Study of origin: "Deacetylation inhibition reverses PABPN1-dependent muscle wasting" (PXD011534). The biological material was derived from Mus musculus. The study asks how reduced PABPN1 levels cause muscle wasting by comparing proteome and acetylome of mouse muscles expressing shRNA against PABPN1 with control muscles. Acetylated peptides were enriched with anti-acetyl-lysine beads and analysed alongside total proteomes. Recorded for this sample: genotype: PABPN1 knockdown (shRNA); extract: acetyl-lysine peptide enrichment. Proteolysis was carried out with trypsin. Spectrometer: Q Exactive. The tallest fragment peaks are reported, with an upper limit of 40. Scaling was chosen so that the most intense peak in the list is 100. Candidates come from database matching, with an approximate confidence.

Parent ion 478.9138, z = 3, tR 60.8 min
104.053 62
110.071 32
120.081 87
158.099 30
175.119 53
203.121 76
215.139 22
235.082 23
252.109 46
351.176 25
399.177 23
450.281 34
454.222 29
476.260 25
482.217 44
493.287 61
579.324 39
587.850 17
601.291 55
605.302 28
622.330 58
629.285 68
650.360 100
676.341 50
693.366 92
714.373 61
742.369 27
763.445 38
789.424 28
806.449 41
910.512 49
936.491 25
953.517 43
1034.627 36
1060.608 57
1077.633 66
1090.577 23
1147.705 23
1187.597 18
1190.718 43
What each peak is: 175.119 (y1 +R), 493.287 (y3 +FK[+43.0058]), 622.330 (y4 +E), 693.366 (y5 +A), 806.449 (y6 +I), 953.517 (y7 +F), 1090.577 (y8 +H), 482.217 (b4), 629.285 (b5 +F), 742.369 (b6 +I), 476.260 (y3-NH3), 605.302 (y4-NH3), 676.341 (y5-NH3), 789.424 (y6-NH3), 936.491 (y7-NH3), 1187.597 (y9-NH3), 203.121 (a2), 454.222 (a4), 601.291 (a5), 714.373 (a6), 252.109 (internal-NH), 351.176 (internal-VNH), 399.177 (internal-NHF), 104.053 (imm M), 110.071 (imm H), 120.081 (imm F)
Plausible peptides:
1. MVNHFIAEFK[+43.0058]R - 90%
Elemental formula: C65H99N19O16S
Calculated monoisotopic mass: 1433.7238 Da
Error: -2.9 ppm
Share of listed intensity explained: 67%
Bond coverage: 7 of 10
From protein: Heat shock cognate 71 kDa protein (Hspa8, P63017)
Taxon: Mus musculus
Neutral mass: 1433.720 Da
Residues whose order the peaks leave open: M1-N3, F9-K10